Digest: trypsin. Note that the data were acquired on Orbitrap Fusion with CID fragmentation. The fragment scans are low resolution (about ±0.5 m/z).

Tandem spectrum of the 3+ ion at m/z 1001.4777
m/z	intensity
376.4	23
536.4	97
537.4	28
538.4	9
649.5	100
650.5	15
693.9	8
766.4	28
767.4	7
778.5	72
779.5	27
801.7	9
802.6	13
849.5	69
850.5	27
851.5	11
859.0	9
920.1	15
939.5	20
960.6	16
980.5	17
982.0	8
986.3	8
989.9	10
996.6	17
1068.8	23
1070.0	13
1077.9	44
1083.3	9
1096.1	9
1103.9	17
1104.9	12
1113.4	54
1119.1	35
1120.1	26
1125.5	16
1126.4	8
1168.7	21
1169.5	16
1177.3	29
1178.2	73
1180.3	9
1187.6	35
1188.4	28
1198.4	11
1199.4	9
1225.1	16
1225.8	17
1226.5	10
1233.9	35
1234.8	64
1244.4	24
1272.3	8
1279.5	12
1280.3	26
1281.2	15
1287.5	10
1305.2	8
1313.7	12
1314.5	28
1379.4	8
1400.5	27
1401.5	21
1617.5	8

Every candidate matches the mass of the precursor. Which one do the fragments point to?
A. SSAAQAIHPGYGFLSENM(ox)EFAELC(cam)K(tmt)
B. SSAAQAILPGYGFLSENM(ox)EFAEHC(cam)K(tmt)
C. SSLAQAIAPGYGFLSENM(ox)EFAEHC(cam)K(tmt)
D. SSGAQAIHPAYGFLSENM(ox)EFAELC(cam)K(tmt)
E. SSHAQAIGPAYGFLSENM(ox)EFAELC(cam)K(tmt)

A. For the b and y ions, the match counts are 28 for A, 9 for B, 5 for C, 22 for D and 22 for E.

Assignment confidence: 98%
Fragment matches:
* 649.5 = y3
* 536.4 = y2
* 778.5 = y4
* 849.5 = y5
* 1113.4 = b21 2+
* 1077.9 = b20 2+
* 1233.9 = b23 2+
* 1119.1 = y17 2+
* 1187.6 = y18 2+
* 537.4 = y2 isotope
* 1314.5 = b24 2+
* 766.4 = b8
* 850.5 = y5 isotope
* 779.5 = y4 isotope
* 1244.4 = y19 2+
* 376.4 = y1
* 1068.8 = b20-H2O 2+
* 1168.7 = b22-H2O 2+
* 939.5 = b18 2+
* 996.6 = y6
* 1125.5 = y7
* 960.6 = y14 2+
* 1225.1 = b23-H2O 2+
* 650.5 = y3 isotope
* 1279.5 = y20 2+
* 1287.5 = b13
* 693.9 = y9 2+
* 1126.4 = y7 isotope
* 1305.2 = b24-H2O 2+
* 1379.4 = y22 2+
* 767.4 = b8 isotope